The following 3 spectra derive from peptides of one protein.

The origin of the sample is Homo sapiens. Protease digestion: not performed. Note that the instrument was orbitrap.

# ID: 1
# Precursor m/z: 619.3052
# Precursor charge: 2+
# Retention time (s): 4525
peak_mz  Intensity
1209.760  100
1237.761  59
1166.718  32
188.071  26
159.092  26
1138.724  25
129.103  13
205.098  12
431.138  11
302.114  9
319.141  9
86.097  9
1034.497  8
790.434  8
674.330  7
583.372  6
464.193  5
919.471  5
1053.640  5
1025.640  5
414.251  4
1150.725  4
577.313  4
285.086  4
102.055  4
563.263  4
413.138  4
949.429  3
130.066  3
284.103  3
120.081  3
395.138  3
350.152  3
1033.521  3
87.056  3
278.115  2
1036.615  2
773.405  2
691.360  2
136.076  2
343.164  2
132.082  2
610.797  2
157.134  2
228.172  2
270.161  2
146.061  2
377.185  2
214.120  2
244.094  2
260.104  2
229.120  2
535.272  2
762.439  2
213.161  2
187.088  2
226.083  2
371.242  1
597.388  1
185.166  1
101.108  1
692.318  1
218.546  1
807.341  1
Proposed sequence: KVWYNVENW (confidence 0.99)
Peak labels: 87.06 = Imm-N | 101.11 = a1 | 102.06 = Imm-E | 136.08 = Imm-Y | 159.09 = Imm-W | 187.09 = y1-H2O | 205.10 = y1 | 228.17 = b2 | 302.11 = y2-NH3 | 319.14 = y2 | 343.16 = internal-NVE | 377.19 = internal-YNV | 414.25 = b3 | 464.19 = internal-WYN | 563.26 = internal-VWYN | 577.31 = b4 | 610.80 = parent-NH3++ | 674.33 = b5-NH3 | 691.36 = b5 | 773.41 = b6-NH3 | 790.43 = b6 | 807.34 = y6-NH3 | 919.47 = b7 | 1033.52 = b8

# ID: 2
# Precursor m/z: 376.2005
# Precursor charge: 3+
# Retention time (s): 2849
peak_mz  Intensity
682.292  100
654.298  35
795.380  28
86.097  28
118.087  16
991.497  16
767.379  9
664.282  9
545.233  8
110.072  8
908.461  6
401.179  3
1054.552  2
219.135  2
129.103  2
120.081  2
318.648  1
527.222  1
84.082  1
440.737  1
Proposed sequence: REDGSHILTV (confidence 0.99)
Peak labels: 86.10 = Imm-L/I | 110.07 = Imm-H | 118.09 = y1 | 219.14 = y2 | 401.18 = b3 | 527.22 = b5-H2O | 545.23 = b5 | 654.30 = a6 | 664.28 = b6-H2O | 682.29 = b6 | 767.38 = a7 | 795.38 = b7 | 908.46 = b8 | 991.50 = b9-H2O

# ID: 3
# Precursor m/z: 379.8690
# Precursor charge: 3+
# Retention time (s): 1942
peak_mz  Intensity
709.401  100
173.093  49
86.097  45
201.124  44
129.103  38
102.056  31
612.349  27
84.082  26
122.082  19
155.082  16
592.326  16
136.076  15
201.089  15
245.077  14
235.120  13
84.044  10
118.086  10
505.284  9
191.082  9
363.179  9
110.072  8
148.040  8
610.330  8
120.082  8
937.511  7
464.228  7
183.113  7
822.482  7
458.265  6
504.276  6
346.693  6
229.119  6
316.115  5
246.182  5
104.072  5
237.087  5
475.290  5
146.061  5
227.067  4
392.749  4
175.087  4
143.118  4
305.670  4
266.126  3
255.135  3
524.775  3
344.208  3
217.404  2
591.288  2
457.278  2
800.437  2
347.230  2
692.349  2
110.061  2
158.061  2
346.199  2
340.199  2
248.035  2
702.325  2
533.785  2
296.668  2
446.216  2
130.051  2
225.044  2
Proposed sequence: AEDLPHQTKV (confidence 0.99)
Peak labels: 84.04 = Imm-E-H2O | 84.08 = Imm-K-NH3 | 86.10 = Imm-L/I | 102.06 = Imm-E | 110.07 = Imm-H | 118.09 = y1 | 173.09 = a2 | 201.09 = b2 | 201.12 = internal-DL-CO | 227.07 = internal-ED-H2O | 229.12 = internal-DL | 235.12 = internal-PH | 245.08 = internal-ED | 246.18 = y2 | 266.13 = internal-HQ | 316.12 = b3 | 346.20 = y6-H2O++ | 346.69 = y6-NH3++ | 347.23 = y3 | 363.18 = internal-PHQ | 457.28 = y4-H2O | 458.27 = y4-NH3 | 464.23 = internal-PHQT | 475.29 = y4 | 524.78 = y9-H2O++ | 533.79 = y9++ | 592.33 = internal-PHQTK | 612.35 = y5 | 709.40 = y6 | 822.48 = y7 | 937.51 = y8

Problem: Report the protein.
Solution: DmX-like protein 1 (DMXL1, Q9Y485).